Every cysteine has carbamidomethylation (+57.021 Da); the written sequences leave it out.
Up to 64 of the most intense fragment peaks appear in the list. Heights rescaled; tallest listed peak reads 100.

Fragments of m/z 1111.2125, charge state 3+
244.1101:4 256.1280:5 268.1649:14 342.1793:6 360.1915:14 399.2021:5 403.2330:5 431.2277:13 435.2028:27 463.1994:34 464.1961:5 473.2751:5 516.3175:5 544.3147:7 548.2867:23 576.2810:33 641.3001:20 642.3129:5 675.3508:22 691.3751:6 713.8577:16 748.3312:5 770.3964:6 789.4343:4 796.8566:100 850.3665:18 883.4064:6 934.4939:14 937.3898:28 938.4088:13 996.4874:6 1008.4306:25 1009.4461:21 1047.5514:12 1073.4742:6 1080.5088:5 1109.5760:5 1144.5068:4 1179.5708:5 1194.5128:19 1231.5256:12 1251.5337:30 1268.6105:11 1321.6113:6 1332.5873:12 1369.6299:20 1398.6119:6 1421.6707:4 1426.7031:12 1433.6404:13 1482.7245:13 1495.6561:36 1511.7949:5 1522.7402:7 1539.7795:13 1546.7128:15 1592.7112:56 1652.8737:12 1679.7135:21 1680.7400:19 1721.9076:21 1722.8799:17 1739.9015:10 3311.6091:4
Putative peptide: APVYLFEQVQHNLLSPPFGWASGSQDSNSR (0.99)
Modified residues: none; Molecular formula: C150H219N41O46; Theoretical neutral mass: 3330.6058 Da; From protein: E3 ubiquitin-protein ligase UBR4 (UBR4, Q5T4S7); Species: Homo sapiens
Assignments: 268.1649: b3+; 342.1793: internal PPF; 360.1915: internal PVY; 399.2021: internal PPFG; 403.2330: a4+; 431.2277: b4+; 473.2751: internal PVYL; 516.3175: a5+; 544.3147: b5+; 691.3751: b6+; 713.8577: b12++; 748.3312: y14++; 770.3964: b13++; 796.8566: y15++; 850.3665: y8+; 937.3898: y9+; 1008.4306: y10+; 1047.5514: b9+; 1194.5128: y11+; 1251.5337: y12+; 1398.6119: y13+; 1426.7031: b12+; 1495.6561: y14+; 1511.7949: a13+; 1522.7402: b13-NH3+; 1539.7795: b13+; 1592.7112: y15+; 1652.8737: b14+; 1679.7135: y16+; 1721.9076: b15-H2O+; 1722.8799: b15-NH3+; 1739.9015: b15+

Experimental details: The sample was sourced from Homo sapiens. The sample: strain: UM-UC-3; material: cultured cells; genotype: HDAC5 overexpression (lentiviral); health: urothelial carcinoma; medium: DMEM GlutaMAX with 10% fetal calf serum. Proteins were proteolysed with trypsin. These are HCD spectra acquired on Q Exactive.